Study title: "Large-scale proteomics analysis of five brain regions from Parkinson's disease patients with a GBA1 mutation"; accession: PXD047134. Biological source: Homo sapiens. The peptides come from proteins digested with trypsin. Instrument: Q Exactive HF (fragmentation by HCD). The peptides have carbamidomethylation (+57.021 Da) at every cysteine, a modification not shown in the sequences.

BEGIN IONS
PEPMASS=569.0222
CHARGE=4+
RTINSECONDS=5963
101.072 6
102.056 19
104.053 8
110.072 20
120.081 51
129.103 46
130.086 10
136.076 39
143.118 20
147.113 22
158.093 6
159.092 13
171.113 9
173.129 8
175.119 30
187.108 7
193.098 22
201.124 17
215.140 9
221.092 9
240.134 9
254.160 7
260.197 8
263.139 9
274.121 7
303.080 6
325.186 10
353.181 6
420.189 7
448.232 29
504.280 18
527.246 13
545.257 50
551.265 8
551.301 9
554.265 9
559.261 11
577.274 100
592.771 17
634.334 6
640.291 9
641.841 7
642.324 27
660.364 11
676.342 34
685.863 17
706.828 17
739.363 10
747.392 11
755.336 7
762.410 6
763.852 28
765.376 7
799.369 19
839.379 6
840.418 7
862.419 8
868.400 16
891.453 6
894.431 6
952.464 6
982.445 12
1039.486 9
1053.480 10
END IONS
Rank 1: KEATDPRPCEVENAVESWR - 0.90
Calculated monoisotopic mass: 2272.0542 Da
Precursor error: +2.4 ppm
Intensity explained: 41%
Bond coverage: 8 of 18
Observed mass: 2272.060 Da
Residues the ladder does not order: K1-D5, P6-E10, V11-E12, S17-W18
Peak labels: 102.056 = E immonium; 158.093 = y1-NH3; 159.092 = W immonium; 175.119 = y1; 240.134 = b2-H2O; 448.232 = y3; 527.246 = b5-H2O; 545.257 = b5; 559.261 = y4-H2O; 577.274 = y4; 592.771 = b10^2; 640.291 = PRPCE internal; 676.342 = y5; 706.828 = b12^2; 755.336 = b13-NH3^2; 763.852 = b13^2; 799.369 = b14^2